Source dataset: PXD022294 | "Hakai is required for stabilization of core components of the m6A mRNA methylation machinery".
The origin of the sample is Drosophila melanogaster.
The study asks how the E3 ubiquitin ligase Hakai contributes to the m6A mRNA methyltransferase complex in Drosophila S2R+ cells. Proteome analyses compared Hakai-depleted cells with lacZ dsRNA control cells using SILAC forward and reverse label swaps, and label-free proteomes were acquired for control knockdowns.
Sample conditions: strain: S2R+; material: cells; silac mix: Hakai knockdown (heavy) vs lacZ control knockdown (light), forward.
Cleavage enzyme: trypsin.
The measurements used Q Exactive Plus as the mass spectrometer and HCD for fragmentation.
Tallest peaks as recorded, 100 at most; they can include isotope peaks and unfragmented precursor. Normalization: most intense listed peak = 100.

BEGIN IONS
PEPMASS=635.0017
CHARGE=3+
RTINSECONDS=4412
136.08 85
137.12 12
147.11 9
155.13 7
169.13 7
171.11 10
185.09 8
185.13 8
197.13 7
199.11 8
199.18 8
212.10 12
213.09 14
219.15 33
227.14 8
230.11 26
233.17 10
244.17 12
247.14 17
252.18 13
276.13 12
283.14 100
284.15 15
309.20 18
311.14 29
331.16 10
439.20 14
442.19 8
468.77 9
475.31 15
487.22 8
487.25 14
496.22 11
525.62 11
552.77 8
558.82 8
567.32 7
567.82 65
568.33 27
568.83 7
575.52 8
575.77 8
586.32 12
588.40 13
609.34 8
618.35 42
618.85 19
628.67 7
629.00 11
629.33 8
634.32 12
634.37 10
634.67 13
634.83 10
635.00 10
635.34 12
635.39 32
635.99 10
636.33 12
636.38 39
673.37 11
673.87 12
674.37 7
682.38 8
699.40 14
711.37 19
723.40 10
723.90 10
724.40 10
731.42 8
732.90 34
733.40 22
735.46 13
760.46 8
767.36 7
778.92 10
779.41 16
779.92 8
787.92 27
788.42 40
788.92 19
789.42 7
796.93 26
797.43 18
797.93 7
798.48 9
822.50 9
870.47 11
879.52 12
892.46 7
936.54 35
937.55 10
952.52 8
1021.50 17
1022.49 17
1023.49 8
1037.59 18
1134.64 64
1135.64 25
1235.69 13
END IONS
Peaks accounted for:
a2+	283.14
immonium Y	136.08
y11++	567.82
y11+	1134.64
y12++	618.35
y15-NH3++	788.42
y9+	936.54
y14++	732.90
b2+	311.14
y11++ isotope	568.33
y15-H2O++	787.92
y15++	796.93
internal QT	230.11
y11+ isotope	1135.64
y14++ isotope	733.40
y12++ isotope	618.85
y15-NH3++ isotope	788.92
y3+	309.20
y10+	1037.59
y15++ isotope	797.43
y4+	475.31
a2+ isotope	284.15
b3+	439.20
y6+	735.46
y5+	588.40
y12+	1235.69
y13-NH3++	673.87
y8+	879.52
internal QT-H2O	212.10
y1-H2O+	137.12
parent+++ isotope	635.34
internal FQ	276.13
y16++	870.47
y13-H2O++	673.37
parent-H2O+++	629.00
y14-H2O++	723.90
parent+++	635.00
y9+ isotope	937.55
y14-H2O++ isotope	724.40
internal TP-CO	171.11
internal TQT	331.16
y7+	822.50
y9++	468.77
y12-H2O++	609.34
parent-H2O+++ isotope	629.33
y11-H2O++	558.82
internal TP	199.11
y13++	682.38
y13-NH3++ isotope	674.37
y15++ 2nd isotope	797.93
y11++ 2nd isotope	568.83
y1+	155.13
y15-NH3++ 2nd isotope	789.42
Best match: YFQTQTPTGGSFIR(+10)PGK(+8)
Probability: 99%
PTMs: a heavy SILAC label on R14 and a heavy SILAC label on K17
Observed mass: 1901.983 Da
Residues whose order the peaks leave open: P15-G16